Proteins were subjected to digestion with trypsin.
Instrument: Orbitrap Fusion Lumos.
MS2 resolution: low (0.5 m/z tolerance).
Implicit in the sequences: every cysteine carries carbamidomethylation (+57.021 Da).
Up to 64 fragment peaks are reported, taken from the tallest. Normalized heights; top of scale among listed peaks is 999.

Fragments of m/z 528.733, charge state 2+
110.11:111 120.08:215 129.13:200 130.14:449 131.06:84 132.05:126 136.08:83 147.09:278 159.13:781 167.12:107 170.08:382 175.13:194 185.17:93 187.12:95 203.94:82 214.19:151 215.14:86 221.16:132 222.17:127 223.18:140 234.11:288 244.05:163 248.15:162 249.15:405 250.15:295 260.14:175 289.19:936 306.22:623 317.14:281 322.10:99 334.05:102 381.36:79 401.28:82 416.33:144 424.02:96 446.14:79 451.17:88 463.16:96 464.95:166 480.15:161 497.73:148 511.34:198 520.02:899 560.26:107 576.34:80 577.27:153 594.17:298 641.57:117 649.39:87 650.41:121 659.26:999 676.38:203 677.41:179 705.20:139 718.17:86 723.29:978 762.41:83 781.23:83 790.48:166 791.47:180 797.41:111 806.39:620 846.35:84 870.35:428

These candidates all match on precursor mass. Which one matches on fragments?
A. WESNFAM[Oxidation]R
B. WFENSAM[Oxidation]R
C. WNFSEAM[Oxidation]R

Selected: B, WFENSAM[Oxidation]R.

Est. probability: 99%
Ion assignments: 175.13: y1; 322.10: y2; 480.15: y4; 594.17: y5; 723.29: y6; 870.35: y7; 334.05: b2; 463.16: b3; 577.27: b4; 446.14: b3-NH3; 560.26: b4-NH3; 718.17: b6-NH3; 306.22: a2; 520.02: precursor-H2O++; 120.08: imm. F